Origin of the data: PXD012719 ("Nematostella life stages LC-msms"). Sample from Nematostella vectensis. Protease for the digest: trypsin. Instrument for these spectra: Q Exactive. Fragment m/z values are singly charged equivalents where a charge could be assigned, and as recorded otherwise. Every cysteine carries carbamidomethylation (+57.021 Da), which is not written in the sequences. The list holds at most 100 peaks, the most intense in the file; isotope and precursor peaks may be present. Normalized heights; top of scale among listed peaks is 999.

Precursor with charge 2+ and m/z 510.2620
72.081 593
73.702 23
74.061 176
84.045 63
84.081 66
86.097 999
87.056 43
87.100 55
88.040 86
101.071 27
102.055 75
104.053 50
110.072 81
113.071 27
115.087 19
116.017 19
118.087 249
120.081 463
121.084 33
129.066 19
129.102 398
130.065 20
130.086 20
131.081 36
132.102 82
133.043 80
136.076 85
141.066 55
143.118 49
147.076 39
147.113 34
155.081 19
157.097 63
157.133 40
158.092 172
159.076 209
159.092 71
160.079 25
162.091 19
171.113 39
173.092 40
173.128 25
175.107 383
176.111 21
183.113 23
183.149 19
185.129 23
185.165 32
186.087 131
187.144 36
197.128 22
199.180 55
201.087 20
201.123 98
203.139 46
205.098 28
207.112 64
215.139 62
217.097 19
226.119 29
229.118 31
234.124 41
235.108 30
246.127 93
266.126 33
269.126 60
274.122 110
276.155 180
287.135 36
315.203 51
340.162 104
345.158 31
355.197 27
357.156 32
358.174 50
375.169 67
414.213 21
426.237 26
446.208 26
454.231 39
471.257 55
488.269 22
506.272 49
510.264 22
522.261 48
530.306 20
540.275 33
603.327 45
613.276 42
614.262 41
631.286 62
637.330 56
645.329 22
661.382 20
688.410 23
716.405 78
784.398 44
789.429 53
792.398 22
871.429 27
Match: NATALCITGV, probability 99%
Mods: only the fixed ones
Bond coverage: 8 of 9
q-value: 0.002
Protein's organism: Nematostella vectensis
Peptide ends: one end was not made by the enzyme
Order not fixed by the main ion series: N1-A2
Ions assigned: 118.087 -> y1, 175.107 -> y2, 276.155 -> y3, 186.087 -> b2, 287.135 -> b3, 358.174 -> b4, 471.257 -> b5, 631.286 -> b6, 157.097 -> y2-H2O, 269.126 -> b3-H2O, 340.162 -> b4-H2O, 454.231 -> b5-NH3, 613.276 -> b6-H2O, 614.262 -> b6-NH3, 87.056 -> a1, 158.092 -> a2, 510.264 -> p(2+), 131.081 -> TG-CO internal, 141.066 -> TG-H2O internal, 155.081 -> AT-H2O internal, 157.133 -> AL-CO internal, 159.076 -> TG internal, 173.092 -> AT internal, 185.129 -> AL internal, 187.144 -> IT-CO internal, 197.128 -> IT-H2O internal, 215.139 -> IT internal, 246.127 -> LC-CO internal, 274.122 -> LC internal, 345.158 -> ALC internal, 357.156 -> CIT-H2O internal, 375.169 -> CIT internal, 446.208 -> TALC internal, 72.081 -> imm. V, 74.061 -> imm. T, 86.097 -> imm. L/I, 133.043 -> imm. C(cam), 87.100 -> imm. L/I+i, 160.079 -> TG internal+i, 176.111 -> y2+i